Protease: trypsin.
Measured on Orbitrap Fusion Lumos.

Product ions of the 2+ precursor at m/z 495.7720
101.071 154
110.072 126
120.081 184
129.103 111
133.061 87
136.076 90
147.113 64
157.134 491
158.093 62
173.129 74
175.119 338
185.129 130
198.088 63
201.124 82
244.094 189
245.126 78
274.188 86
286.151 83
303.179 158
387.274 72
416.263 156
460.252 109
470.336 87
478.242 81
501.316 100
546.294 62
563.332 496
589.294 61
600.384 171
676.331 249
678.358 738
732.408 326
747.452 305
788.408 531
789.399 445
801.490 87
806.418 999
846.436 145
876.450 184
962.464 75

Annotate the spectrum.
  175.119 y1 +R
  303.179 y2 +Q
  416.263 y3 +L
  563.332 y4 +F
  678.358 y5 +D
  806.418 y6 +Q
  460.252 y7++ +L
  185.129 b2 +AL
  158.093 y1-NH3
  286.151 y2-NH3
  788.408 y6-H2O
  157.134 a2
  244.094 int QD
  101.071 imm Q
  120.081 imm F

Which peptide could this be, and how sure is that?
ALQDFLQR, probability 0.99